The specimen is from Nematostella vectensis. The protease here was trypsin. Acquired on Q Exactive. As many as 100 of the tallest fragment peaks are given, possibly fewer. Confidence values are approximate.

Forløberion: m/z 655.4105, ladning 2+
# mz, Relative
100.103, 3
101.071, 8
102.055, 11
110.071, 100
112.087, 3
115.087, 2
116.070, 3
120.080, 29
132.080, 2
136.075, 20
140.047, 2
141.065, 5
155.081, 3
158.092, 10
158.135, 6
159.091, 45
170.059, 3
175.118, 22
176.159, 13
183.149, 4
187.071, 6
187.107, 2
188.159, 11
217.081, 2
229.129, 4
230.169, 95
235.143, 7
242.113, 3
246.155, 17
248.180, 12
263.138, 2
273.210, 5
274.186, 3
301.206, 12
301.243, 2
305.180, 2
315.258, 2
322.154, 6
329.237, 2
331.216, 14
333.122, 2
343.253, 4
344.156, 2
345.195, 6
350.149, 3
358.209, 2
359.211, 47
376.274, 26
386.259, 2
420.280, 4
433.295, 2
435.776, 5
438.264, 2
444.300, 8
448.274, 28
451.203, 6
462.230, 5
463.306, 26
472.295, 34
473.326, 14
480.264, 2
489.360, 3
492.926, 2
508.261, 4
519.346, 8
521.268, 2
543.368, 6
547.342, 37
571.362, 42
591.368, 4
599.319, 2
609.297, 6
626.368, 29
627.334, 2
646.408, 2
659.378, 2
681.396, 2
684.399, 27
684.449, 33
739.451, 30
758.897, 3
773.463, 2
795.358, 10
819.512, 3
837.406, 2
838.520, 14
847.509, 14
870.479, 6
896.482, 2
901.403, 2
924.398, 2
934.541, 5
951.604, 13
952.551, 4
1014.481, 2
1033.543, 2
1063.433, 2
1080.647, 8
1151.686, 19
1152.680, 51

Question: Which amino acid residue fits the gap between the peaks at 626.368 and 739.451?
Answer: Here the gap is 113.083, a match for leucine or isoleucine (L/I) with its residue mass of 113.084.

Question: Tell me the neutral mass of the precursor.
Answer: 1308.806 Da. Working: subtract the proton mass 1.00728 from the m/z, then multiply by 2.

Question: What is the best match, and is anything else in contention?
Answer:
  (tmt)-ELVLYSK(tmt) (prob. 99%)

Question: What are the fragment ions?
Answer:
m/z 230.169: tag ion
m/z 359.211: b1
m/z 571.362: b3
m/z 472.295: b2
m/z 684.449: b4
m/z 739.451: y4
m/z 626.368: y3
m/z 463.306: y2
m/z 376.274: y1
m/z 136.075: Imm-Y
m/z 331.216: a1
m/z 838.520: y5
m/z 847.509: b5
m/z 951.604: y6
m/z 102.055: Imm-E
m/z 444.300: a2
m/z 543.368: a3
m/z 934.541: b6
m/z 819.512: a5
m/z 646.408: precursor-H2O 2+